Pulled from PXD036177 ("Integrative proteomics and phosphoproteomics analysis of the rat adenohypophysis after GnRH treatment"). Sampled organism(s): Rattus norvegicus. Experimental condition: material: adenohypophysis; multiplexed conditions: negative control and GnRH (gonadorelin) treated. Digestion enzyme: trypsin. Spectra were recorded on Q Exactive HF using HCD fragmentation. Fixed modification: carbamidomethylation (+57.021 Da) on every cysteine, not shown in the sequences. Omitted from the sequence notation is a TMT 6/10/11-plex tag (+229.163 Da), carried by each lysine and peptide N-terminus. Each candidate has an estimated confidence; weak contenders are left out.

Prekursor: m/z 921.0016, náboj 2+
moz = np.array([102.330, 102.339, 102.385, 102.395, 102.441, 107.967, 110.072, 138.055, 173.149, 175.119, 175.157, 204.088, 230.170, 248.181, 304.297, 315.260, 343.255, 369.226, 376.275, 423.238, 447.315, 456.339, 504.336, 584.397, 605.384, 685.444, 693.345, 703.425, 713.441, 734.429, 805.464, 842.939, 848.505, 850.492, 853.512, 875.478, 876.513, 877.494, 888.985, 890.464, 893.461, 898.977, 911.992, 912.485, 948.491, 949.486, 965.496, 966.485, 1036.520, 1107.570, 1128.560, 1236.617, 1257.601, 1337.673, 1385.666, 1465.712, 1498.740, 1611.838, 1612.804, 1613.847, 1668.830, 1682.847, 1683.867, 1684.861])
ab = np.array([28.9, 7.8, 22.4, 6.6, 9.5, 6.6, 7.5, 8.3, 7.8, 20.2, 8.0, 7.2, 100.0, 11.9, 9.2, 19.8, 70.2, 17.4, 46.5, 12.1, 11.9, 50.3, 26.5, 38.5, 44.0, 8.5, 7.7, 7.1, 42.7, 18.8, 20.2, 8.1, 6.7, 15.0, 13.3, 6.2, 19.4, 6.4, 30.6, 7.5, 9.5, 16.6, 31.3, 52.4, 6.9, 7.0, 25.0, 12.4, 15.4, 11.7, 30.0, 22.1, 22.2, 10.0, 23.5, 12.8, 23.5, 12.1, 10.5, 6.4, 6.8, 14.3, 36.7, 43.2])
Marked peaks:
376.275 y1 +K
447.315 y2 +A
504.336 y3 +G
605.384 y4 +T
734.429 y5 +E
805.464 y6 +A
965.496 y7 +C
1128.560 y8 +Y
1257.601 y9 +E
1385.666 y10 +Q
1498.740 y11 +L
343.255 b1 +L
456.339 b2 +L
584.397 b3 +Q
713.441 b4 +E
876.513 b5 +Y
1107.570 b7 +CA
1236.617 b8 +E
1337.673 b9 +T
1465.712 b11 +GA
315.260 a1
685.444 a4
848.505 a5
911.992 p-H2O++
912.485 p-NH3++
230.170 whole tag
Proposed peptide: LLQEYCAETGAK (confidence 99%)
Chemical formula: C75[13C]8H135N17[15N]2O25S
Calculated monoisotopic mass: 1839.9806 Da
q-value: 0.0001
From protein: 1-phosphatidylinositol 4,5-bisphosphate phosphodiesterase gamma-2 (Plcg2, P24135)
Protein's organism: Rattus norvegicus
Neutral mass: 1839.989 Da
Order taken from the database: none